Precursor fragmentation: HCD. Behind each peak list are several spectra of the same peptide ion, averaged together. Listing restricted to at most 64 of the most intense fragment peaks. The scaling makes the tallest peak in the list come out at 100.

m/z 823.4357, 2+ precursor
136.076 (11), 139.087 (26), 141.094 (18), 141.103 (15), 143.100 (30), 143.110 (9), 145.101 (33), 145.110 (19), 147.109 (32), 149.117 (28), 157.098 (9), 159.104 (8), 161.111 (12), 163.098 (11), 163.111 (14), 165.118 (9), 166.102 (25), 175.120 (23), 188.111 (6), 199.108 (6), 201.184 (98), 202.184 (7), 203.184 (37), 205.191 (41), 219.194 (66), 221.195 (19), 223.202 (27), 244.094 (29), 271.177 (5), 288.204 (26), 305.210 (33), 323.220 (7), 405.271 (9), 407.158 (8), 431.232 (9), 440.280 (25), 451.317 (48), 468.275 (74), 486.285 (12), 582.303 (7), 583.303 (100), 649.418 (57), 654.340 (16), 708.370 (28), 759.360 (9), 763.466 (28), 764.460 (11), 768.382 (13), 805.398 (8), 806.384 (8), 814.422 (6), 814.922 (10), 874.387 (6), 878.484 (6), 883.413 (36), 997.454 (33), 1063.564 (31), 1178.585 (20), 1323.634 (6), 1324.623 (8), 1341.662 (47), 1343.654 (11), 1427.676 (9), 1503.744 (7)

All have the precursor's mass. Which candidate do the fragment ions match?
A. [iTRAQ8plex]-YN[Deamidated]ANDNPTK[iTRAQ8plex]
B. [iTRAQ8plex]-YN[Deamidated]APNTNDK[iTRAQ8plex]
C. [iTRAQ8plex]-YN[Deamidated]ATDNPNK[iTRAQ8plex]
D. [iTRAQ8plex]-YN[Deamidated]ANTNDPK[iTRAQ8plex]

A, that is, [iTRAQ8plex]-YN[Deamidated]ANDNPTK[iTRAQ8plex]. The b and y ion matches total 12 for A, 6 for B, 6 for C and 8 for D.

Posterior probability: 99%
Fragment assignments: {"583.30": "b2", "468.28": "b1", "649.42": "y3", "451.32": "y1", "883.41": "b5", "305.21": "whole tag", "997.45": "b6", "1063.56": "y7", "763.47": "y4", "440.28": "a1", "1178.59": "y8", "654.34": "b3", "768.38": "b4", "764.46": "y4 13C", "136.08": "immonium Y", "814.92": "p-NH3++", "431.23": "y5-NH3++", "878.48": "y5", "814.42": "p-H2O++"}